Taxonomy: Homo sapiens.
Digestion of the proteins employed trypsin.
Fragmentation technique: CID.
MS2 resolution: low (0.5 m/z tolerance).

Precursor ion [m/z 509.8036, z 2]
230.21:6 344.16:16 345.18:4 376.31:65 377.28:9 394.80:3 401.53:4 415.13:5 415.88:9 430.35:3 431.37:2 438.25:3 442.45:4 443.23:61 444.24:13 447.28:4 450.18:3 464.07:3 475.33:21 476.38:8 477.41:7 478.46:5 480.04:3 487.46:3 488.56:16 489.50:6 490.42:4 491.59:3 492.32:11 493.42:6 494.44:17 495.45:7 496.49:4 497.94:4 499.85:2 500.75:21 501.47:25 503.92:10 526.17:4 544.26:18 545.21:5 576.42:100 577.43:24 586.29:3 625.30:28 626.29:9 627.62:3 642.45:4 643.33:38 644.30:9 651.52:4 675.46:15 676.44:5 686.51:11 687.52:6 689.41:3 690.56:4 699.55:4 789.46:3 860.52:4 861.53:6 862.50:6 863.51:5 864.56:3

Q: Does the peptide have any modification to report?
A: Yes, record a TMT 6/10/11-plex tag on K7.

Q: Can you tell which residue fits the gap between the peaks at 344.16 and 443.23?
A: The peaks are 99.07 apart, matching valine (V) with residue mass 99.07.

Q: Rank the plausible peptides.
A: DDLVTVK(tmt) [very high]

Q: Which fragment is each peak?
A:
| m/z | ion |
|---|---|
| 376.31 | y_1 |
| 475.33 | y_2 |
| 576.42 | y_3 |
| 675.46 | y_4 |
| 394.80 | y_5²⁺ |
| 344.16 | b_3 |
| 443.23 | b_4 |
| 544.26 | b_5 |
| 643.33 | b_6 |
| 526.17 | b_5-H2O |
| 625.30 | b_6-H2O |
| 500.75 | parent-H2O²⁺ |
| 377.28 | y_1 iso1 |
| 444.24 | b_4 iso1 |
| 476.38 | y_2 iso1 |
| 545.21 | b_5 iso1 |
| 577.43 | y_3 iso1 |
| 626.29 | b_6-H2O iso1 |
| 644.30 | b_6 iso1 |
| 676.44 | y_4 iso1 |

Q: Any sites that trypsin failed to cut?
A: No.